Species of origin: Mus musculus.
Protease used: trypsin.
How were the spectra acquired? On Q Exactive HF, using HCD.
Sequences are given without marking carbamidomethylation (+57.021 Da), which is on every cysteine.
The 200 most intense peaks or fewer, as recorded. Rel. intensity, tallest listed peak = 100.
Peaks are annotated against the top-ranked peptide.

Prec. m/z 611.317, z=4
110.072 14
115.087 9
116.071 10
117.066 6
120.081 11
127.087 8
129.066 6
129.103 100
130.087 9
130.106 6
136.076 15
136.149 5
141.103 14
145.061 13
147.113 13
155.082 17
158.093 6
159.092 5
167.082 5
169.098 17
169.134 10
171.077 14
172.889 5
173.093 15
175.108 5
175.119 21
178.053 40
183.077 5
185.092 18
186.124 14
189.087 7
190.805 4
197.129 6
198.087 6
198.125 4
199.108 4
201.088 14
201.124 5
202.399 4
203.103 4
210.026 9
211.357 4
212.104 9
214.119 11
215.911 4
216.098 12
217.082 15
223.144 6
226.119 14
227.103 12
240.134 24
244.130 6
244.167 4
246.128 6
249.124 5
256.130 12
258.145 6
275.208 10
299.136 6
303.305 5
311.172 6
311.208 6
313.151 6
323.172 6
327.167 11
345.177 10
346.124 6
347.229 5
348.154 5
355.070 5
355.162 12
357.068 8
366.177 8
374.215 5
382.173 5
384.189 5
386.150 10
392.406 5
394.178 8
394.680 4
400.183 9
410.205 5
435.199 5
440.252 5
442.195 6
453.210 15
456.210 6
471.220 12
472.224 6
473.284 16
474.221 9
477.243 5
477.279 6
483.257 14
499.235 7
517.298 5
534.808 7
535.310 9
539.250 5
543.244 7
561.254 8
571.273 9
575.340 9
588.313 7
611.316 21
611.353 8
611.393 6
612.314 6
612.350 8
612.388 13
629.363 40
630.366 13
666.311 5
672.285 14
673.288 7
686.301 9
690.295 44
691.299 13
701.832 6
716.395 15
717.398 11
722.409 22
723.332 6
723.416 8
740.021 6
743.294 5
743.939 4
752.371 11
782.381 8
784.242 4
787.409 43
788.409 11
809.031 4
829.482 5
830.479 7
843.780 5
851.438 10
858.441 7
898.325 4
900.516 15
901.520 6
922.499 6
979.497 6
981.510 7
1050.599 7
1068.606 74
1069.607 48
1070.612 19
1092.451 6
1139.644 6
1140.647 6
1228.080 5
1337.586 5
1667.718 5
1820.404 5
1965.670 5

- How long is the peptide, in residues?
  24 amino acid residues.

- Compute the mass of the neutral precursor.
  The expression (m/z − 1.00728) × 4 evaluates to 2441.239 Da.

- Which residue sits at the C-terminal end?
  Lysine, written K.

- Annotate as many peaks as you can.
  129.103 = y1-H2O, 1068.606 = y10, 1069.607 = y10 isotope, 690.295 = b6, 629.363 = y5, 240.134 = internal-APA, 611.316 = p^4+, 1070.612 = y10 2nd isotope, 900.516 = y8, 173.093 = b3^2+, 217.082 = b2, 716.395 = y6, 672.285 = b6-H2O, 226.119 = internal-VSG-H2O, 483.257 = internal-PQEK, 630.366 = y5 isotope, 147.113 = y1, 691.299 = b6 isotope, 216.098 = internal-SGA, 355.162 = internal-PQE, 327.167 = b3-H2O, 717.398 = y6 isotope, 275.208 = y2, 345.177 = b3, 535.310 = y10^2+ isotope, 474.221 = internal-KTDE, 130.087 = y1-NH3, 394.178 = b7^2+, 561.254 = b5, 189.087 = a2, 673.288 = b6-H2O isotope, 534.808 = y10^2+, 543.244 = b5-H2O, 1050.599 = y10-H2O, 244.130 = internal-VSG, 901.520 = y8 isotope, 258.145 = y4-NH3^2+, 130.106 = y1-H2O isotope, 1139.644 = y11, 346.124 = internal-TDE, 311.172 = internal-APAA, 313.151 = internal-SPQ, 477.279 = y9-H2O^2+, 442.195 = internal-SPQE, 1140.647 = y11 isotope, 198.087 = internal-SGA-H2O, 435.199 = b8-NH3^2+, 440.252 = internal-PAALS, 829.482 = y7, 394.680 = b7^2+ isotope

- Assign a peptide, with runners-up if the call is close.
  TDKTDEPVSGATTAPAALSPQEKK, probability 0.99

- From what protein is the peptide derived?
  Tensin-1 (Tns1, E9Q0S6), residues 586 to 609.

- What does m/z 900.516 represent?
  The ion y8 gives the peak at m/z 900.516; it corresponds to the last 8 residues (ALSPQEKK), charge 1+.

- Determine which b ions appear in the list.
  b2, b3, b5, b6 and b7.